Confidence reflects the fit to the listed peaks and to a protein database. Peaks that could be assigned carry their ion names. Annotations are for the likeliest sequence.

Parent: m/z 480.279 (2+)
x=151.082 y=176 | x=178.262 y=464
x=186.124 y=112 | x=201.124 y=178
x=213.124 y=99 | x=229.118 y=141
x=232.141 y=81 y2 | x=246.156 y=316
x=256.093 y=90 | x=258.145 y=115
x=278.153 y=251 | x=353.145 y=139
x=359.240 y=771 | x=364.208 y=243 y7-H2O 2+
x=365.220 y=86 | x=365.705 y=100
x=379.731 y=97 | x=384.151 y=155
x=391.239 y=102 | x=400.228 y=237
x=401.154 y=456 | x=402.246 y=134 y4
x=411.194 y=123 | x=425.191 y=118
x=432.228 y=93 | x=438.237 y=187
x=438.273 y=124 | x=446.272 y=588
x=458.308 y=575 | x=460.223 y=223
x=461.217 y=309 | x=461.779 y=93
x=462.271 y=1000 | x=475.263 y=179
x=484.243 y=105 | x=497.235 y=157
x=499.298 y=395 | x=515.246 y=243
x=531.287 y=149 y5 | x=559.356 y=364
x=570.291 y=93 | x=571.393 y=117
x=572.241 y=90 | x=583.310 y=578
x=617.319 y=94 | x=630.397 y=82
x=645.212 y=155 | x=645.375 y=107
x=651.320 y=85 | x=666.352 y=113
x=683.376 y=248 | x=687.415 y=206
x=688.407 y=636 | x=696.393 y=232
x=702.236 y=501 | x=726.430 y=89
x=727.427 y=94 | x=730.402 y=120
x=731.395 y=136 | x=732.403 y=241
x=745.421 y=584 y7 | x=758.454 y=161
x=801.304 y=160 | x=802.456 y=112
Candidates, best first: {"LTTLEVAGR": "90%"}
PTMs: none
Elemental formula: C41H74N12O14
Backbone bonds with an ion: 4 of 8
Order not shown by the fragments: L1-T2, T3-L4, V6-A7, G8-R9

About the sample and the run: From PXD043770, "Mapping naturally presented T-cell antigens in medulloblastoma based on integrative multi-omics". The sample was obtained from Homo sapiens. Sample details: material: brain tumor tissue; clinical group: medulloblastoma; extract: HLA class I immunoprecipitation (W6/32). Prep note: protease digestion skipped. Instrument: Orbitrap Fusion Lumos (fragmentation by CID).